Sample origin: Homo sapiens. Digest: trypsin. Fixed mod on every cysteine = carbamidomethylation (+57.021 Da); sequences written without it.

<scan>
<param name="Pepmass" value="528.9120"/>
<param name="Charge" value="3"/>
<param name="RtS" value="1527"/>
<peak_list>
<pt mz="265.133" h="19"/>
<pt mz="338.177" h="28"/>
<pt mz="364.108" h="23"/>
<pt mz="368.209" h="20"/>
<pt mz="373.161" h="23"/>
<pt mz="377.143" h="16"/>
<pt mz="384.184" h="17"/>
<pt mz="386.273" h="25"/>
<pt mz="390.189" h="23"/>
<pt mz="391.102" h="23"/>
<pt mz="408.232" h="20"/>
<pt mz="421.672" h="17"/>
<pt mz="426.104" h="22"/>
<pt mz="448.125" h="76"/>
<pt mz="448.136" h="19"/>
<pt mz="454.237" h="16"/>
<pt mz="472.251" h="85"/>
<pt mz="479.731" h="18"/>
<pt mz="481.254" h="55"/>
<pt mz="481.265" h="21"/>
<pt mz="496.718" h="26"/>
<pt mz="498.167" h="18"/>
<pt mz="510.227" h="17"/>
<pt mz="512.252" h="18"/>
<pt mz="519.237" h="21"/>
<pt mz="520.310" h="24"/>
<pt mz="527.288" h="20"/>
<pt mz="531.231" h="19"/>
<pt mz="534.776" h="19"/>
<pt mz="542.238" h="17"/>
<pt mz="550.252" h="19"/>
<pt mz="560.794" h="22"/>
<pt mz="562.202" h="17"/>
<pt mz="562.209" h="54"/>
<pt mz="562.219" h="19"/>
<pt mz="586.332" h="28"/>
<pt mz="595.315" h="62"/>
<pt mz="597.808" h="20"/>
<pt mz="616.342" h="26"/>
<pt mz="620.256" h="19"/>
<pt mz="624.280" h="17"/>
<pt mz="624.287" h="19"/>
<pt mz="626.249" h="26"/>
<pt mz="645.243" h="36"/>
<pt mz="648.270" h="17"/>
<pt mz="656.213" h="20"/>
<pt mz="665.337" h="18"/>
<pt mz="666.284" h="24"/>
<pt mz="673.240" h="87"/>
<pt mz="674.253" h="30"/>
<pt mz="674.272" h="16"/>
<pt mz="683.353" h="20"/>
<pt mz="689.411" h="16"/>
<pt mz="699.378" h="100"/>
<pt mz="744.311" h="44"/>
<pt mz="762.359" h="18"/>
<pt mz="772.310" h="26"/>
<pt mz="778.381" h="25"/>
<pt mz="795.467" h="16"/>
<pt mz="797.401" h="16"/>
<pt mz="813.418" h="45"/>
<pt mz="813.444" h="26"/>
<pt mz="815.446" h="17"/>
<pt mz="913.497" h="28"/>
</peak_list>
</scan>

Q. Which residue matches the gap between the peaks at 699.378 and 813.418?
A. The interval measures 114.040 and matches asparagine (N), residue mass 114.043.

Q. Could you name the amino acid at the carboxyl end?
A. It is lysine (K).

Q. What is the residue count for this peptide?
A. 13 residues.

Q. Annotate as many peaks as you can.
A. 391.102 [b2+], 448.125 [b3+], 454.237 [y4-H2O+], 472.251 [y4+], 560.794 [y10-NH3++], 597.808 [y11++], 645.243 [a5+], 656.213 [b5-NH3+], 673.240 [b5+], 699.378 [y6+], 744.311 [a6+], 772.310 [b6+], 813.418 [y7+]

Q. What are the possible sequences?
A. FY[+79.9663]GPQVNNISHTK - secure

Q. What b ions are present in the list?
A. b2, b3, b5 and b6.